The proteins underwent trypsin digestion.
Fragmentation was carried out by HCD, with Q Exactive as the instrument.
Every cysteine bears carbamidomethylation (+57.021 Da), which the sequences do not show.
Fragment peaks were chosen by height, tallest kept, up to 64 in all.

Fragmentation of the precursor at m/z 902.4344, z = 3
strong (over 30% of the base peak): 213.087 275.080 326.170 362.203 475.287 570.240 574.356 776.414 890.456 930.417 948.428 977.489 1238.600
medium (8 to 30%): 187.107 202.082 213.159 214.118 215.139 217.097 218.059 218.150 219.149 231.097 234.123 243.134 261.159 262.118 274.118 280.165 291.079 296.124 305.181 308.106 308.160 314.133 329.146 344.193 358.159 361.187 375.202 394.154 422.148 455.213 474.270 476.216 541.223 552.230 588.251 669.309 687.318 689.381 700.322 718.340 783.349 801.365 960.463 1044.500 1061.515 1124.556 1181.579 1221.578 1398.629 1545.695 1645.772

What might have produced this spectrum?
1. ETLEDVNFIVFCGGFSNSDVLGSAK (prob. 0.99)

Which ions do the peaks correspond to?
202.08 int SN; 213.09 b2-H2O; 213.16 int IV; 214.12 int VN; 215.14 int TL; 218.06 int CG; 218.15 y2; 231.10 b2; 234.12 int NF-CO; 243.13 int LE; 261.16 int FI; 262.12 int NF; 275.08 int CGG; 305.18 y3; 308.11 int FC; 326.17 b3-H2O; 329.15 int DVN; 344.19 y4-H2O; 358.16 int LED; 361.19 int VNF; 362.20 y4; 375.20 int NFI; 422.15 int FCGG; 455.21 b4-H2O; 474.27 int VNFI; 475.29 y5; 476.22 int DVNF; 570.24 b5-H2O; 574.36 y6; 588.25 b5; 669.31 b6-H2O; 687.32 b6; 689.38 y7; 776.41 y8; 783.35 b7-H2O; 801.37 b7; 890.46 y9; 930.42 b8-H2O; 948.43 b8; 960.46 y10-NH3; 977.49 y10; 1061.52 b9; 1124.56 y11; 1181.58 y12; 1221.58 y13-NH3; 1238.60 y13; 1398.63 y14; 1545.70 y15

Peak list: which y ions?
y2, y3, y4, y5, y6, y7, y8, y9, y10, y11, y12, y13, y14 and y15.

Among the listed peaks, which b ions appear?
b2, b5, b6, b7, b8 and b9.

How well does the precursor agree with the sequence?
The m/z calculates to 902.4303, so the error is +4.6 ppm.